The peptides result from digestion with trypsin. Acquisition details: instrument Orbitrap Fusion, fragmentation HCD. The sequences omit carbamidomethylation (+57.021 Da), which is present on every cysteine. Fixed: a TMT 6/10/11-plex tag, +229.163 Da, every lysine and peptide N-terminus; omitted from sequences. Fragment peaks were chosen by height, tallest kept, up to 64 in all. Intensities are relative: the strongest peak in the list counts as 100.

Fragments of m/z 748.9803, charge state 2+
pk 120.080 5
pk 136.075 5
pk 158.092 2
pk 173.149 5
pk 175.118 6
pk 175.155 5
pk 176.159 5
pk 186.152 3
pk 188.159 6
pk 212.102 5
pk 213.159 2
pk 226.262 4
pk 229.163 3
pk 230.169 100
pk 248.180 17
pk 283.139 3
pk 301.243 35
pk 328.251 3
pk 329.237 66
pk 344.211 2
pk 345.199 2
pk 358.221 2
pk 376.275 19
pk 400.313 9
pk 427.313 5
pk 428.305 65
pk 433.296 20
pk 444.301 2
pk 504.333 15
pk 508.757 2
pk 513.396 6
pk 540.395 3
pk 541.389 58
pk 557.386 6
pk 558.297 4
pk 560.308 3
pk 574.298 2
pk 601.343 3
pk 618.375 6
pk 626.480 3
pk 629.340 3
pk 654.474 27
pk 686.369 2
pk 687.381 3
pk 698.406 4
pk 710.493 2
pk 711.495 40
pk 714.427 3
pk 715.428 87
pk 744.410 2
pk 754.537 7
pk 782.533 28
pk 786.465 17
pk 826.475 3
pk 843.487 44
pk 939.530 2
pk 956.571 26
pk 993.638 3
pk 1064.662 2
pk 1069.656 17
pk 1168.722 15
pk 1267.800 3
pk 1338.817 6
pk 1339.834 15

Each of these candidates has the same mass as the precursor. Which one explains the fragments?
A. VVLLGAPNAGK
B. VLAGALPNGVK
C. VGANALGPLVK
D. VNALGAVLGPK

Choose A, VVLLGAPNAGK. Series b and y, matched ions: 18 for A, 3 for B, 4 for C and 3 for D.

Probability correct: 99%
Assigned peaks: 376.28: y1+, 433.30: y2+, 504.33: y3+, 618.38: y4+, 715.43: y5+, 358.22: y5++, 786.47: y6+, 843.49: y7+, 956.57: y8+, 1069.66: y9+, 1168.72: y10+, 329.24: b1+, 428.31: b2+, 541.39: b3+, 654.47: b4+, 711.50: b5+, 782.53: b6+, 1064.66: b9+, 601.34: y4-NH3+, 698.41: y5-NH3+, 301.24: a1+, 400.31: a2+, 513.40: a3+, 626.48: a4+, 754.54: a6+, 212.10: int. PN, 213.16: int. VL, 283.14: int. APN, 230.17: intact tag